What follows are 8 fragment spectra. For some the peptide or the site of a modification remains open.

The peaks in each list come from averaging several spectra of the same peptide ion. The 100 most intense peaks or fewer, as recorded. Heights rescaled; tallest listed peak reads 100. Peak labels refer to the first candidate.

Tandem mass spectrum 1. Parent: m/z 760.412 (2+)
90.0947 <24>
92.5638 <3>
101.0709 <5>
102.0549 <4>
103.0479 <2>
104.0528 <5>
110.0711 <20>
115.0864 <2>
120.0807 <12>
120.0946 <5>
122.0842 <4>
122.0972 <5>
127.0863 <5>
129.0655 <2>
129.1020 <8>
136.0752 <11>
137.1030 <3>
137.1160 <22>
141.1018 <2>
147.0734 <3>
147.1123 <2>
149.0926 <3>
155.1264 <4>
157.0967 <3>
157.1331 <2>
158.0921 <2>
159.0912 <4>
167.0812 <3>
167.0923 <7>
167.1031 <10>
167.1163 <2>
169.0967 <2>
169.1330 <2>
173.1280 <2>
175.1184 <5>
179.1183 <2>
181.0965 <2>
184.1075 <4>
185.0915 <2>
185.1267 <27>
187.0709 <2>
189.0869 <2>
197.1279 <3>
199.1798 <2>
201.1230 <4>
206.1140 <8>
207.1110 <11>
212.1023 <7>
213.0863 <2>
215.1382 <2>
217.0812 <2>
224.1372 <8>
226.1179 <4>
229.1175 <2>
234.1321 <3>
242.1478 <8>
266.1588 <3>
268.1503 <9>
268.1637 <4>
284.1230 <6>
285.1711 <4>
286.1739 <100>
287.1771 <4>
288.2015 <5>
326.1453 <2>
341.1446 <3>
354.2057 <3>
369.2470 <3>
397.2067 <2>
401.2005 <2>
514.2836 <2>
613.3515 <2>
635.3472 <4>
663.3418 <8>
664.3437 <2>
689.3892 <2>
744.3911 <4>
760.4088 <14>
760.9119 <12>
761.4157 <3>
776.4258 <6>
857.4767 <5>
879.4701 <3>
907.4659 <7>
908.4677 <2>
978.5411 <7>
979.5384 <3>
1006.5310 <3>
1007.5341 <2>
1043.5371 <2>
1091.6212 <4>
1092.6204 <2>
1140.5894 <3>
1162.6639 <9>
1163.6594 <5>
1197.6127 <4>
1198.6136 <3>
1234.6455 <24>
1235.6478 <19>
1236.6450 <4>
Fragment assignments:
ion	m/z
y1	185.1267
y2	286.1739
y3	401.2005
y4	514.2836
y5	613.3515
y6	744.3911
y7	857.4767
y9	1043.5371
y10	1140.5894
y11	1197.6127
b2	224.1372
b7	663.3418
b8	776.4258
b9	907.4659
b10	1006.5310
b12	1234.6455
y1-H2O	167.1163
y2-H2O	268.1637
b2-NH3	207.1110
a7	635.3472
a9	879.4701
a10	978.5411
p²⁺	760.4088
internal-GPG	212.1023
internal-PGE	284.1230
internal-GPGE	341.1446
internal-PGEL	397.2067
immonium E	102.0549
immonium M	104.0528
y2 isotope	287.1771
b7 isotope	664.3437
p²⁺ isotope	760.9119
p²⁺ 2nd isotope	761.4157
b9 isotope	908.4677
a10 isotope	979.5384
b10 isotope	1007.5341
y11 isotope	1198.6136
b12 isotope	1235.6478
b12 2nd isotope	1236.6450
Top hit: GR[+10.0083]VGPGELMVIDTR[+10.0083]
Estimated confidence: firm

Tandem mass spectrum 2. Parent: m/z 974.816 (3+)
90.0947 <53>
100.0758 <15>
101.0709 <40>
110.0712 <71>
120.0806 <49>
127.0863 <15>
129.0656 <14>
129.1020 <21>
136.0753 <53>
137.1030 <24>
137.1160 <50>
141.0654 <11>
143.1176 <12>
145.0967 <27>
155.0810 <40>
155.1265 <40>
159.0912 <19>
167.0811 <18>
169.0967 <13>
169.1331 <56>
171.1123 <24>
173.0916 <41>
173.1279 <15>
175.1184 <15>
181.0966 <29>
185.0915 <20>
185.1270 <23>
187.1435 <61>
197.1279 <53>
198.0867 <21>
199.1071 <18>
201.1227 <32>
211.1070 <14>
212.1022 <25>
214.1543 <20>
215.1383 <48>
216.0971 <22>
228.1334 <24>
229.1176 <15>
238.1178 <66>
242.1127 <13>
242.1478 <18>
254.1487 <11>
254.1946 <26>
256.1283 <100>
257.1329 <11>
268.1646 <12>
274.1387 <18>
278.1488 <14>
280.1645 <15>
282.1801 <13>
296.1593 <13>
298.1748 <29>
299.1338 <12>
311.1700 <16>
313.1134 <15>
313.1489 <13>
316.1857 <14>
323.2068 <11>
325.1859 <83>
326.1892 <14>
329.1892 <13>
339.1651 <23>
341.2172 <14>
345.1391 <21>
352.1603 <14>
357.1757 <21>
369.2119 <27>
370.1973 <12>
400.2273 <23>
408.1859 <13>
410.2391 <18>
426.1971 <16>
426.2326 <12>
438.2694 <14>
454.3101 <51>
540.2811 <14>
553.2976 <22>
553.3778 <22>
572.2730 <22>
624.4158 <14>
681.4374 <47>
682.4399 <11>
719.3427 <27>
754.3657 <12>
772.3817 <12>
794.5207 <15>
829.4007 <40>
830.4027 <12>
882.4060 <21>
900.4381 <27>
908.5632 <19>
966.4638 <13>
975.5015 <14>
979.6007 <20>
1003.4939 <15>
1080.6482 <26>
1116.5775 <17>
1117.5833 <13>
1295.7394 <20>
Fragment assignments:
ion	m/z
y1	155.1265
y3	329.1892
y4	400.2273
y6	572.2730
y7	719.3427
y8	882.4060
b2	173.0916
b4	345.1391
b10	1003.4939
b11	1116.5775
y1-H2O	137.1160
b2-H2O	155.0810
b3-H2O	212.1022
a2	145.0967
a10	975.5015
internal-PPT-H2O	278.1488
internal-PPT	296.1593
internal-GDIA	357.1757
internal-PPTLM	540.2811
immonium Q	101.0709
immonium H	110.0712
immonium F	120.0806
immonium Y	136.0753
immonium W	159.0912
b11 isotope	1117.5833
Top hit: ATGDIATVHHLPPTLMAQWYFGDASSK[+8.0142]
Estimated confidence: good

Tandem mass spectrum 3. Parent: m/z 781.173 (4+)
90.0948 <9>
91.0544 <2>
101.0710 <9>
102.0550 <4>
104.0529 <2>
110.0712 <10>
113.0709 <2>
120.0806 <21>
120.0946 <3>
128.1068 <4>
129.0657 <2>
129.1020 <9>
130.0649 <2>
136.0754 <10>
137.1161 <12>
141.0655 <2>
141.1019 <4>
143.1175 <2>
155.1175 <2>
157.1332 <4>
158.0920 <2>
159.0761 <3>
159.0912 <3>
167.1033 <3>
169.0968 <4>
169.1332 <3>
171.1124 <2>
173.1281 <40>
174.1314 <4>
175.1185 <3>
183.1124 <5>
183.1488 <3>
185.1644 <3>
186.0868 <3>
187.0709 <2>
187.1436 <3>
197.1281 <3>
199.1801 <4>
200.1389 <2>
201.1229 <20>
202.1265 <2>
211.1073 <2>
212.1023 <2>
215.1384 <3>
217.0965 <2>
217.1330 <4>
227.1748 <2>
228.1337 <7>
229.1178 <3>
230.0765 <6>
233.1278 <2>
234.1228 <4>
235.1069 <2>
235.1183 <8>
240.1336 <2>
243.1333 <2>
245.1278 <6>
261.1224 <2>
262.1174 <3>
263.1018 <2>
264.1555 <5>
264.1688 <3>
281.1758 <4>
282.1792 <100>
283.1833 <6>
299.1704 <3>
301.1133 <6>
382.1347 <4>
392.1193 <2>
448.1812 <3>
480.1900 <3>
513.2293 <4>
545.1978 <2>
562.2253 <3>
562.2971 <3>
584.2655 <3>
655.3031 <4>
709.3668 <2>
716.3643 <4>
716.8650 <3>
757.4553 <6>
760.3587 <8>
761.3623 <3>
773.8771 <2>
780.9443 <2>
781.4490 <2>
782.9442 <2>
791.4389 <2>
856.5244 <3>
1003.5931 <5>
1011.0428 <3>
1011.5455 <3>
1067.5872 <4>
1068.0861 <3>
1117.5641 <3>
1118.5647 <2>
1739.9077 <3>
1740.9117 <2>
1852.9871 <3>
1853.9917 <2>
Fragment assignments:
ion	m/z
y2	282.1792
y6	760.3587
y9	1117.5641
y18²⁺	1011.0428
y19²⁺	1067.5872
b2	201.1229
y2-H2O	264.1688
b2-H2O	183.1124
a2	173.1281
internal-AG	129.0657
internal-NA-CO	158.0920
internal-NA	186.0868
internal-II-CO	199.1801
internal-IN-CO	200.1389
internal-PF-CO	217.1330
internal-II	227.1748
internal-IN	228.1337
internal-DN	230.0765
internal-NF-CO	234.1228
internal-FD-CO	235.1069
internal-PH	235.1183
internal-PF	245.1278
internal-NF	262.1174
internal-FD	263.1018
internal-NAI	299.1704
internal-DNA	301.1133
internal-HED	382.1347
internal-FDNA	448.1812
immonium Q	101.0710
immonium E	102.0550
immonium H	110.0712
immonium F	120.0806
a2 isotope	174.1314
b2 isotope	202.1265
y2 isotope	283.1833
y6 isotope	761.3623
y18²⁺ isotope	1011.5455
y19²⁺ isotope	1068.0861
y9 isotope	1118.5647
Top hit: TVINFDNAIIAAGSR[+10.0083]PIQLPFIPHEDPR[+10.0083]
Estimated confidence: tentative

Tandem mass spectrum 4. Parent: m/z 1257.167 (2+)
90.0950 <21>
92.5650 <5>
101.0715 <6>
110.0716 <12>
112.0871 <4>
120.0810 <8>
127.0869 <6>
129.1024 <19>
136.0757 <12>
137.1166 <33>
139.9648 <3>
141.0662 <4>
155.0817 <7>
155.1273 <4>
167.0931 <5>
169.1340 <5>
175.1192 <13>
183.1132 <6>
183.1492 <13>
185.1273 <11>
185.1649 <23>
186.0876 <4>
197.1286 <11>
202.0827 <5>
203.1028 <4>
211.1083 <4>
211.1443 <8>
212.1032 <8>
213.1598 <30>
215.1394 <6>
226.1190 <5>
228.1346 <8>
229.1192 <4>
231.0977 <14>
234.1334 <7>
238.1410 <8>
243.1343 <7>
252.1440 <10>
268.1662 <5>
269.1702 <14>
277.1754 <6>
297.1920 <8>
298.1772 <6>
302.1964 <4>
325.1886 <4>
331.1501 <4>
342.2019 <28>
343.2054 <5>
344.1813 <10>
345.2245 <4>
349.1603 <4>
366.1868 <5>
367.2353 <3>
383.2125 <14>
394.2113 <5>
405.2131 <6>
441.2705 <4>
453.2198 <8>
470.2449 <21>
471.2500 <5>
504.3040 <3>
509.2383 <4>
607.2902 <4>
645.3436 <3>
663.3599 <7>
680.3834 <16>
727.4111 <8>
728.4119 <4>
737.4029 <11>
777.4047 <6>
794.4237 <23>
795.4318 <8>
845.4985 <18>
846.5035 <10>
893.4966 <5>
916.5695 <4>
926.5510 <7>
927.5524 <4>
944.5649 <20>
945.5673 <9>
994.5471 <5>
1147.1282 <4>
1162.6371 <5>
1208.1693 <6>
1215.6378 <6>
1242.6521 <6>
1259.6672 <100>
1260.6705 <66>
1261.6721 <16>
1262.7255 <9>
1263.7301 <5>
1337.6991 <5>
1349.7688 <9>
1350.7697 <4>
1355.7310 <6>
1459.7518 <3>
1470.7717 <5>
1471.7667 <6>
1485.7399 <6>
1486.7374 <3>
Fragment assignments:
ion	m/z
y1	155.1273
y2	269.1702
y3	383.2125
y4	470.2449
y6	680.3834
y7	737.4029
y8	794.4237
y9	893.4966
y10	994.5471
y14	1470.7717
y1-H2O	137.1166
y2-NH3	252.1440
y3-NH3	366.1868
y4-NH3	453.2198
y6-NH3	663.3599
y8-NH3	777.4047
immonium Q	101.0715
immonium R-NH3	112.0871
immonium F	120.0810
y4 isotope	471.2500
y8 isotope	795.4318
y14 isotope	1471.7667
Top hit: VREVQGM[+15.9949]KVFTEVTVGGPLSNNK[+8.0142]
Estimated confidence: firm

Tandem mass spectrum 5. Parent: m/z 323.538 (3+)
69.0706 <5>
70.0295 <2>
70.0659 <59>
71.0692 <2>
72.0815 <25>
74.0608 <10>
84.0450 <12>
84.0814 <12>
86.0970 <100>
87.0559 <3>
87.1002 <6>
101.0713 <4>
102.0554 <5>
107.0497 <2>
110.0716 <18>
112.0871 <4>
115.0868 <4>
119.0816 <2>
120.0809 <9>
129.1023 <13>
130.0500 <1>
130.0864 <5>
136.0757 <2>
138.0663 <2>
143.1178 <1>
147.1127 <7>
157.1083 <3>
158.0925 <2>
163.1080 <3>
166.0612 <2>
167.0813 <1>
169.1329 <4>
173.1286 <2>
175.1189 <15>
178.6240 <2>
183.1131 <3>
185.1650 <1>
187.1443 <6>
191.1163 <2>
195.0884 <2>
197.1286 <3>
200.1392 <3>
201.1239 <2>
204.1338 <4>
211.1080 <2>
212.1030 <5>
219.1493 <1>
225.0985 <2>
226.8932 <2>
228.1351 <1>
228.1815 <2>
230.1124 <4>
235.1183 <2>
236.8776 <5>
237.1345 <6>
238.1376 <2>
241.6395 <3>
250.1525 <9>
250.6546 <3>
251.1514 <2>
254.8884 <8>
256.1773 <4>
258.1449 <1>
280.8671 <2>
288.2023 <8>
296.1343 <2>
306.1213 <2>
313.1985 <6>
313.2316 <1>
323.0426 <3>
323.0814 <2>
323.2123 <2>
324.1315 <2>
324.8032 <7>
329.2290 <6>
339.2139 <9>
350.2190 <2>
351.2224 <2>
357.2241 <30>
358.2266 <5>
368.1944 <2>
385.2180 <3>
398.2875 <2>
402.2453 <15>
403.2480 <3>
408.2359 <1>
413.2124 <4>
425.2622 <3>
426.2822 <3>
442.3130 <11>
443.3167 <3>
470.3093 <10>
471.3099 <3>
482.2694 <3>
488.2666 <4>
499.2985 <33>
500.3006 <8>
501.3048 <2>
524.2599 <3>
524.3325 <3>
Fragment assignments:
ion	m/z
y1	175.1189
y2	288.2023
y3	402.2453
y4	499.2985
y4²⁺	250.1525
b2	256.1773
b3	357.2241
b4	470.3093
y1-H2O	157.1083
y1-NH3	158.0925
y3-NH3	385.2180
y4-NH3	482.2694
y4-NH3²⁺	241.6395
b2-NH3²⁺	120.0809
b3-H2O	339.2139
a2	228.1815
a3	329.2290
a4	442.3130
internal-VT-CO	173.1286
internal-VT-H2O	183.1131
internal-NI-CO	200.1392
internal-VT	201.1239
internal-PN	212.1030
internal-NI	228.1351
immonium P	70.0659
immonium V	72.0815
immonium T	74.0608
immonium L/I	86.0970
immonium N	87.0559
immonium R-NH3	112.0871
immonium P isotope	71.0692
immonium L/I isotope	87.1002
y4²⁺ isotope	250.6546
y4²⁺ 2nd isotope	251.1514
b3 isotope	358.2266
y3 isotope	403.2480
a4 isotope	443.3167
b4 isotope	471.3099
y4 isotope	500.3006
y4 2nd isotope	501.3048
Top hit: RVTLPNIR
Estimated confidence: firm

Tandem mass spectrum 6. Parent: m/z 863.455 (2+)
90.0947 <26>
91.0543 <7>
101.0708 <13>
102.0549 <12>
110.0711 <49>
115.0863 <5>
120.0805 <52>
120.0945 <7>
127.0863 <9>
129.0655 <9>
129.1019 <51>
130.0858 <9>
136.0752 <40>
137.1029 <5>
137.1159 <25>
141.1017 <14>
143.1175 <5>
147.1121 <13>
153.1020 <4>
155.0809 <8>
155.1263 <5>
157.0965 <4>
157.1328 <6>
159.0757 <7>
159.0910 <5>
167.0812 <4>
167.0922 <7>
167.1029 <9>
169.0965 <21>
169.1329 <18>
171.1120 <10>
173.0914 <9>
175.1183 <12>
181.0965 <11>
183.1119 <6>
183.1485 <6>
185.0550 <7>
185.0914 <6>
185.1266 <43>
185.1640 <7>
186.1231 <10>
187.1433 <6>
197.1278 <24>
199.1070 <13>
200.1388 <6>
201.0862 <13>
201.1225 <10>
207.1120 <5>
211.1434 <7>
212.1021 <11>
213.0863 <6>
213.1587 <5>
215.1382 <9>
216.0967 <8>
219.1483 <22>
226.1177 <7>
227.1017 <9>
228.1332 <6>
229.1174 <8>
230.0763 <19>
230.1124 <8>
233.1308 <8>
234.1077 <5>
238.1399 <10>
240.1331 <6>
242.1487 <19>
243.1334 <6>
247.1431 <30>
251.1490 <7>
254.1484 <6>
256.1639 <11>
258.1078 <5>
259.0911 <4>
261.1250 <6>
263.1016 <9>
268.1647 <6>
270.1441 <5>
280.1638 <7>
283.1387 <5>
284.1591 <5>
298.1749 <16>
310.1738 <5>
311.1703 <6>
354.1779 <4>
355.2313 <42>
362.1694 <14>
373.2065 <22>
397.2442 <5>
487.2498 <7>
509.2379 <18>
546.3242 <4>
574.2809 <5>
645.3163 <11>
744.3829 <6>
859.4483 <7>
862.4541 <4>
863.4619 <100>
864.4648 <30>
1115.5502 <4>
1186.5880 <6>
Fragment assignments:
ion	m/z
y1	147.1121
y3	373.2065
y4	487.2498
y5	574.2809
y6	645.3163
y7	744.3829
y10	1115.5502
y11	1186.5880
b2	129.0655
b3	242.1487
y1-H2O	129.1019
y1-NH3	130.0858
a2	101.0708
p²⁺	863.4619
immonium E	102.0549
immonium K(ac)	143.1175
Top hit: GAIQK[+42.0106]AEEIVASNPEK
Estimated confidence: good

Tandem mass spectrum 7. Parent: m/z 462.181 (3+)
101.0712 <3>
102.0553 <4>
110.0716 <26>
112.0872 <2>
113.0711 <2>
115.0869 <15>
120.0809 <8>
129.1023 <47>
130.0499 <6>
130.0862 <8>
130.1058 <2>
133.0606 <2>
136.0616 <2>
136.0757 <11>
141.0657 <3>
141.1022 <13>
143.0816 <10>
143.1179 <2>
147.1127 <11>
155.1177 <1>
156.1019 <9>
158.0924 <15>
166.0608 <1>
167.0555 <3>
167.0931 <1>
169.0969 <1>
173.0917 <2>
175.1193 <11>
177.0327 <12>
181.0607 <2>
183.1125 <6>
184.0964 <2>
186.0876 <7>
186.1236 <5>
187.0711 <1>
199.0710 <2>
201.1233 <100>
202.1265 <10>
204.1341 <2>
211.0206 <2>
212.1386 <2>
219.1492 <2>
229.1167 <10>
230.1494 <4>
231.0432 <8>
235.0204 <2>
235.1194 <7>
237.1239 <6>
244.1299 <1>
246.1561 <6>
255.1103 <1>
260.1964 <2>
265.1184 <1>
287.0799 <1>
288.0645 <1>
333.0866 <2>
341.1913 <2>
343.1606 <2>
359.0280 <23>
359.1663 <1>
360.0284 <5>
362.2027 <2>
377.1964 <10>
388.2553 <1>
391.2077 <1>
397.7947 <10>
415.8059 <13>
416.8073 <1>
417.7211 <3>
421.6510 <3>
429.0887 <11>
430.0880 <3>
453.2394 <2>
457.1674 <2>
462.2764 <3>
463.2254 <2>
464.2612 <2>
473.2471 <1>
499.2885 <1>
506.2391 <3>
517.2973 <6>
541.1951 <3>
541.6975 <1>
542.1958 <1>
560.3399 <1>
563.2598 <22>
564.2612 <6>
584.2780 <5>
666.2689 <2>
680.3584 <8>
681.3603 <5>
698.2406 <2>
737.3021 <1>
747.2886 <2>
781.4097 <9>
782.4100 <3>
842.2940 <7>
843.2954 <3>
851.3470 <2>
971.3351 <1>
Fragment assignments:
ion	m/z
y1	175.1193
y2	246.1561
y3	377.1964
y4	506.2391
y5	563.2598
y6	971.3351
b2	229.1167
b3	343.1606
y1-NH3	158.0924
a2	201.1233
immonium E	102.0553
immonium R-NH3	112.0872
a2 isotope	202.1265
y5 isotope	564.2612
Top hit: DINAC[+305.0682]GEMAR
Estimated confidence: firm

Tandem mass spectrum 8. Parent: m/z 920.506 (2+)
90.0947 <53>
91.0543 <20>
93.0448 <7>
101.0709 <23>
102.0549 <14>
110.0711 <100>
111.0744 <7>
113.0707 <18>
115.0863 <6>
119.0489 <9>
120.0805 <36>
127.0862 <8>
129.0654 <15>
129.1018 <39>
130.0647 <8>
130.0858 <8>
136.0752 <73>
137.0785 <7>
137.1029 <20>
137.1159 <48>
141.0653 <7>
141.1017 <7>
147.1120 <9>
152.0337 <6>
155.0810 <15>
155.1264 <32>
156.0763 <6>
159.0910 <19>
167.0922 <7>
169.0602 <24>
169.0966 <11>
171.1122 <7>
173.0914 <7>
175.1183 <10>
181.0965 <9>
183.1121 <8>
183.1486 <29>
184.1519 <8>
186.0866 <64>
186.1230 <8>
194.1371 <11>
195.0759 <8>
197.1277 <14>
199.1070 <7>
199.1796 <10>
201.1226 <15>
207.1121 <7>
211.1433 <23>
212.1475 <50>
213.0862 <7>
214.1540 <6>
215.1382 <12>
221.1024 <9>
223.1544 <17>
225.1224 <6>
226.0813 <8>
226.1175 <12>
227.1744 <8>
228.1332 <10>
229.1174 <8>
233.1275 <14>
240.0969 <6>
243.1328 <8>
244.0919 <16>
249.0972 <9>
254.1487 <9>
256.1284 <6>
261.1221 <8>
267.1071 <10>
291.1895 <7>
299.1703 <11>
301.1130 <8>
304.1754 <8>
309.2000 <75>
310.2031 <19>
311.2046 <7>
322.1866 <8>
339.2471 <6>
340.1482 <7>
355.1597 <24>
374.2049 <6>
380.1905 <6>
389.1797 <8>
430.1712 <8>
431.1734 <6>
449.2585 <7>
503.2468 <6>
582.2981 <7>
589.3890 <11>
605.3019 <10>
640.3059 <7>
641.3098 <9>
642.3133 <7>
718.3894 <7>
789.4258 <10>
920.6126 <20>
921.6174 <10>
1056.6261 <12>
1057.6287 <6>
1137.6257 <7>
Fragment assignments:
ion	m/z
y1	155.1264
y3	339.2471
y5	589.3890
y9	1056.6261
b2	186.0866
b3	299.1703
y1-H2O	137.1159
b2-NH3	169.0602
immonium Q	101.0709
immonium E	102.0549
immonium H	110.0711
immonium H isotope	111.0744
y9 isotope	1057.6287
Top hit: GQIQDIEPEQIHLAIK[+8.0142]
Estimated confidence: good

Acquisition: Organism(s): Escherichia coli. Ion dissociation was performed by HCD.